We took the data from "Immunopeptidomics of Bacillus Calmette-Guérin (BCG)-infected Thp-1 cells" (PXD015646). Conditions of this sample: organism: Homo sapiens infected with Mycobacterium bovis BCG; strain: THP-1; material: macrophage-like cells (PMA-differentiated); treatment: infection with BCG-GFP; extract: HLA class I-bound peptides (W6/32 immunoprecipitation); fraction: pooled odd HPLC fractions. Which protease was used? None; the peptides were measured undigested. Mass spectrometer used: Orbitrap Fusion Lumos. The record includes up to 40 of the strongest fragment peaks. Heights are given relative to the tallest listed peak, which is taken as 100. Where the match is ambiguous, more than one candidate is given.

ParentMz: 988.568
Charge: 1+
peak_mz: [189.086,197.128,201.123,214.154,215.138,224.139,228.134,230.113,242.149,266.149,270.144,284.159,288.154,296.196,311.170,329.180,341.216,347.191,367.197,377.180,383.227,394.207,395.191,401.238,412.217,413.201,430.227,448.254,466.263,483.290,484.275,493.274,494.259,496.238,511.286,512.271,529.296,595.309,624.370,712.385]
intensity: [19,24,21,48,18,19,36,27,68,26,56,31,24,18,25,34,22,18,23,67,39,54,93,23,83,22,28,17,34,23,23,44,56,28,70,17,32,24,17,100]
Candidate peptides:
1) QLSTVITQV	very high, 98%
Modified residues: none | Elemental formula: C43H77N11O15 | Calculated monoisotopic mass: 987.5601 Da | Backbone bonds with an ion: 5 of 8 | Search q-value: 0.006 | Observed mass: 987.561 Da
Interpreted peaks:
214.154 → a2
228.134 → y2-H2O
242.149 → b2
270.144 → int. STV-H2O
288.154 → int. STV
329.180 → b3
347.191 → y3
401.238 → int. LSTV
412.217 → b4-H2O
413.201 → b4-NH3
430.227 → b4
511.286 → b5-H2O
512.271 → b5-NH3
529.296 → b5
624.370 → b6-H2O